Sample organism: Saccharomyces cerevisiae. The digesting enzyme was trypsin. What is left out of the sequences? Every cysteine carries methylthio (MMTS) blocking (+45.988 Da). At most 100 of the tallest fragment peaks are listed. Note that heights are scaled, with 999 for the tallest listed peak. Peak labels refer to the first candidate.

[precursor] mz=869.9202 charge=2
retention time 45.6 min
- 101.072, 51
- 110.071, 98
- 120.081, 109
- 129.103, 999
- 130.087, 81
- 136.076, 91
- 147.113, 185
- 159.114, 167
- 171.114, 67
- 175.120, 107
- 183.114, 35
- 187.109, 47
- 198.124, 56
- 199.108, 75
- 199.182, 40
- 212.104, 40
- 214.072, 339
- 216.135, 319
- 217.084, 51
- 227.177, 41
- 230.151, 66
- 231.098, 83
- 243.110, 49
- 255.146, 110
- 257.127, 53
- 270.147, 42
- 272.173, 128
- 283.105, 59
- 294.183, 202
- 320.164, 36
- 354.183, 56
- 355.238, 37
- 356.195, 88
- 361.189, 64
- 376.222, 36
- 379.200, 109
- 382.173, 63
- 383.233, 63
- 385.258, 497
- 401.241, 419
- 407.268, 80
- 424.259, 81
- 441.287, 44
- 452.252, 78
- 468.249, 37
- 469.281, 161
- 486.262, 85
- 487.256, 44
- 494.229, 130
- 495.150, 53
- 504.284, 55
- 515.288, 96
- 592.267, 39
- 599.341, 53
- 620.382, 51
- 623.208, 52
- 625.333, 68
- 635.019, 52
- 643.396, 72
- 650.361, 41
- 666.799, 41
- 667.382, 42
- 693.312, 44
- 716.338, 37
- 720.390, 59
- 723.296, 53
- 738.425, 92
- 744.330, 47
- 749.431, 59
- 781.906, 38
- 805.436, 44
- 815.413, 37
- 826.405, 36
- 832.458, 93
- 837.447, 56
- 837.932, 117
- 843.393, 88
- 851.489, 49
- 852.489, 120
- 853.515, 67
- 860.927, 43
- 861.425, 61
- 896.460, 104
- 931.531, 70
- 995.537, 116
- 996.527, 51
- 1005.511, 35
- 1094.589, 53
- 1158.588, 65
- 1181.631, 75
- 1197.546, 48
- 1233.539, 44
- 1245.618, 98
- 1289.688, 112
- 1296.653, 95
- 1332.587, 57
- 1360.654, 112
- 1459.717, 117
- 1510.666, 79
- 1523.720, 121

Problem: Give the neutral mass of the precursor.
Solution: M = (m/z − 1.00728) × 2 = 1737.826 Da.

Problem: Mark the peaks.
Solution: [(147.113, "y1 +K"), (294.183, "y2 +F"), (407.268, "y3 +L"), (620.382, "y5 +NV"), (749.431, "y6 +E"), (896.460, "y7 +M(+15.99)"), (995.537, "y8 +V"), (1158.588, "y9 +Y"), (1245.618, "y10 +S"), (1360.654, "y11 +D"), (1523.720, "y12 +Y"), (826.405, "y13^2+ +K"), (216.135, "b2 +SK"), (379.200, "b3 +Y"), (494.229, "b4 +D"), (744.330, "b6 +SY"), (843.393, "b7 +V"), (1332.587, "b11"), (666.799, "b11^2+"), (129.103, "y1-H2O"), (130.087, "y1-NH3"), (832.458, "y7-CH4SO"), (931.531, "y8-CH4SO"), (1094.589, "y9-CH4SO"), (1181.631, "y10-CH4SO"), (1296.653, "y11-CH4SO"), (1459.717, "y12-CH4SO"), (198.124, "b2-H2O"), (199.108, "b2-NH3"), (361.189, "b3-H2O"), (837.932, "precursor-CH4SO^2+"), (860.927, "precursor-H2O^2+"), (861.425, "precursor-NH3^2+"), (120.081, "imm F"), (136.076, "imm Y")]

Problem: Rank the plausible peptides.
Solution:
1. SKYDSYVM(+15.99)ENVLFK 99%

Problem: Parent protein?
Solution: Probable 2-methylcitrate dehydratase (PDH1, Q12428), residues 302 to 315.